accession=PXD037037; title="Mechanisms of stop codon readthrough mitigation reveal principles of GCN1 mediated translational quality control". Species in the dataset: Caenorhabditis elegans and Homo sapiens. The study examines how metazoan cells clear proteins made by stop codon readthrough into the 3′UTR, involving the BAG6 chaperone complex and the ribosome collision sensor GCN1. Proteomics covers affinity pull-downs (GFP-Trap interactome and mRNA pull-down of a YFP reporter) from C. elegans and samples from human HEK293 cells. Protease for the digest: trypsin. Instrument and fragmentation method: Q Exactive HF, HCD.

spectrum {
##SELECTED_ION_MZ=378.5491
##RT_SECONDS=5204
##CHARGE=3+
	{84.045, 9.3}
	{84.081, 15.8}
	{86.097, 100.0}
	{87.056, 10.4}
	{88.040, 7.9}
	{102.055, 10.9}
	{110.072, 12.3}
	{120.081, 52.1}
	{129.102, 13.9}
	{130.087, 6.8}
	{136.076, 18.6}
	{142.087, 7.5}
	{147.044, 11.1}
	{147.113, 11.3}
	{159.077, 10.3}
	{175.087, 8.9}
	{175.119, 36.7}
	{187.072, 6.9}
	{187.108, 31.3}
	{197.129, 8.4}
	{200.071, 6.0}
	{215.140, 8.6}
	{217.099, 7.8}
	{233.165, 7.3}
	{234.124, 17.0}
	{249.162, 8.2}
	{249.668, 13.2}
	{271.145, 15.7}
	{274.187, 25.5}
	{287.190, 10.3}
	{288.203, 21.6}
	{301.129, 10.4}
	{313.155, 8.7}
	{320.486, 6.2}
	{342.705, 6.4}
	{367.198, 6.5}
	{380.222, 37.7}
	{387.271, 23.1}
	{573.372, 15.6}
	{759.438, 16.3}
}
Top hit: NFLGEK(cm)IVR
Est. probability: 0.75
Measured neutral mass: 1132.625 Da
Matched peaks: 84.045 immonium E-H2O, 86.097 immonium L/I, 87.056 a(1), 102.055 immonium E, 120.081 immonium F, 159.077 int. GE-CO, 175.119 y(1), 187.072 int. GE, 234.124 a(2), 274.187 y(2), 287.190 y(4)(2+), 342.705 y(5)-H2O(2+), 380.222 y(6)(2+), 387.271 y(3), 573.372 y(4), 759.438 y(6)